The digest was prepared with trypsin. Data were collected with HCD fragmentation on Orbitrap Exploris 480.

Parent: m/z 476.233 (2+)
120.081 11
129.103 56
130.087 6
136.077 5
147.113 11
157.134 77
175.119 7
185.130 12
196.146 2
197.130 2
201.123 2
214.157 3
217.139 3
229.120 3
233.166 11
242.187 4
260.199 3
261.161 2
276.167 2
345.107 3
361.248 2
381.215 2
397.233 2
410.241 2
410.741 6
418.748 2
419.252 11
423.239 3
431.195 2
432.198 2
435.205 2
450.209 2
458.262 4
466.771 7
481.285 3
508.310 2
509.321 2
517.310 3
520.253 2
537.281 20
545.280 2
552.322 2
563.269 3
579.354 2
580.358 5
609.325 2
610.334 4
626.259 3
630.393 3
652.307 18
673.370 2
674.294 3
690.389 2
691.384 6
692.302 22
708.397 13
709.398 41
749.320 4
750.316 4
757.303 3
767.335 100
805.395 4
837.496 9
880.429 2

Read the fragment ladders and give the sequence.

The precursor at m/z 476.233, charge 2+, has a neutral mass of 950.451 Da.

Beginning at water plus a proton (19.018), read the y ions from the C-terminus:
y1 175.119: +156.101 = R
y2 276.167: +101.048 = T
y3 423.239: +147.072 = F
y4 537.281: +114.042 = N
y5 652.307: +115.026 = D
y6 767.335: +115.028 = D
y7 880.429: +113.094 = L/I
From the final y ion to the whole peptide (MH+): 71.03 = A

The match is AIDDNFTR (calculated mass 950.446 Da). The mass differences alone cannot distinguish L from I.

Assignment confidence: 99%
Peak identities: 767.335 = y6, 157.134 = a2, 537.281 = y4, 652.307 = y5, 185.130 = b2, 120.081 = immonium F, 175.119 = y1, 750.316 = y6-NH3, 749.320 = y6-H2O, 423.239 = y3, 229.120 = internal ID, 345.107 = internal DDN, 276.167 = y2, 880.429 = y7, 432.198 = y7-NH3^2+, 520.253 = y4-NH3, 201.123 = internal ID-CO